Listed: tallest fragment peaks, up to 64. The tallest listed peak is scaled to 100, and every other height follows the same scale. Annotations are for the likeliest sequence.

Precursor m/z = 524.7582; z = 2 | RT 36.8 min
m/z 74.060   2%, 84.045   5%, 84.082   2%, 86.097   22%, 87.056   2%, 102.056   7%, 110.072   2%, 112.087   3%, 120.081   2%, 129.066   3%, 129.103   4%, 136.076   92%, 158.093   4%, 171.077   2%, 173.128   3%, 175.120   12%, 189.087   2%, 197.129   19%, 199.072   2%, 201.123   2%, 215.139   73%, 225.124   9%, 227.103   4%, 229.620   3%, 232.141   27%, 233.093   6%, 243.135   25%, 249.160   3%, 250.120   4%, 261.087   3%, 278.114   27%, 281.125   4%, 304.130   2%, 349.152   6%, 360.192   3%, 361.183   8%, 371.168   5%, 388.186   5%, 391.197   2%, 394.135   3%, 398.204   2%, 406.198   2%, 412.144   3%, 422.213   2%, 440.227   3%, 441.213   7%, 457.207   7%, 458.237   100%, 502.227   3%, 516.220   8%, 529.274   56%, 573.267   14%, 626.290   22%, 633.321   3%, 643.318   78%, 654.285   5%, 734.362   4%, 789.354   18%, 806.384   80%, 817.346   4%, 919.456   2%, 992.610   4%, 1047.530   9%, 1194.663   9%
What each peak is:
ion	m/z
y1 +R	175.120
y2 +G	232.141
y3 +E	361.183
y4 +P	458.237
y4++	229.620
y5 +A	529.274
y6 +N	643.318
y7 +Y	806.384
b2 +EL	243.135
b3 +Y	406.198
y1-NH3	158.093
y4-H2O	440.227
y4-NH3	441.213
y6-NH3	626.290
y7-NH3	789.354
b2-H2O	225.124
b3-H2O	388.186
b4-H2O	502.227
b5-H2O	573.267
a1	102.056
a2	215.139
int(PE)	227.103
int(YN-CO)	250.120
int(YN)	278.114
int(YNA)	349.152
int(LYN)	391.197
Imm-E-H2O	84.045
Imm-L/I	86.097
Imm-N	87.056
Imm-R-NH3	112.087
Imm-Y	136.076
Best match: ELYNAPEGR
Certainty: 99%
Alternatives: none in contention
Mods: none
Chemical formula: C45H69N13O16
Observed mass: 1047.502 Da

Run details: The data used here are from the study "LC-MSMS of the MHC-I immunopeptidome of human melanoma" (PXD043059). The sample was sourced from Homo sapiens. Sample conditions: extract: MHC class I immunoprecipitated peptides. The samples were not digested with a protease. What were the spectra measured on? orbitrap.